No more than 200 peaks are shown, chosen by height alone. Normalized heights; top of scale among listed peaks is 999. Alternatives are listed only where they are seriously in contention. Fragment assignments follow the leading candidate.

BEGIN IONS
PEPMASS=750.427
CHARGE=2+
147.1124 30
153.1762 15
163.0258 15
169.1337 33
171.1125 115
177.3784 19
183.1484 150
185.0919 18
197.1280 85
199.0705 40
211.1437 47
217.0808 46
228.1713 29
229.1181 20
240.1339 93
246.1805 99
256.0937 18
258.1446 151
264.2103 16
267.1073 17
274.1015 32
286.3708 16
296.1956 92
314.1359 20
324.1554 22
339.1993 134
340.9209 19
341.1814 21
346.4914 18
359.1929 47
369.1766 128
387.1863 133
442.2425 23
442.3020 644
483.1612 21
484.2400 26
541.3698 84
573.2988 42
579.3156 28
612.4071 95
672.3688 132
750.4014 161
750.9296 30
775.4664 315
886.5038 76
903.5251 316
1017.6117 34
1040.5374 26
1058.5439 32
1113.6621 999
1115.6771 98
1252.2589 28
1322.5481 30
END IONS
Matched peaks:
1113.6621: y10
442.3020: y4
903.5251: y8
775.4664: y7
258.1446: b3
183.1484: internal PI-CO
339.1993: internal PIQ
387.1863: b4
672.3688: internal PIQYAV
369.1766: b4-H2O
171.1125: b2
246.1805: y2
612.4071: y6
240.1339: b3-H2O
296.1956: internal VPV
197.1280: internal VP
541.3698: y5
886.5038: y8-NH3
211.1437: internal PI
359.1929: a4
217.0808: internal SE
573.2988: internal PIQYA
199.0705: internal SE-H2O
169.1337: internal VP-CO
1058.5439: b10
274.1015: internal GSE
147.1124: y1
228.1713: y2-H2O
579.3156: b6-H2O
484.2400: b5
1040.5374: b10-H2O
314.1359: internal SEP
256.0937: internal GSE-H2O
Leading candidate: LGSEPIQYAVPVVK
Assignment confidence: 99%
Mods: none
Elemental formula: C70H114N16O20
Theoretical neutral mass: 1498.8395 Da
Matched intensity: 87%
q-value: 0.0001
Taxon: Homo sapiens
Measured neutral mass: 1498.839 Da

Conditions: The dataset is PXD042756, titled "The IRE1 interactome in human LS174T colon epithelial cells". Sample species: Homo sapiens. The sample: strain: LS174T; material: colon epithelial cell line. enzyme=trypsin. Data were collected on Q Exactive. These are deconvoluted peaks, so an ion of higher charge, the precursor included, can appear at its 1+ m/z.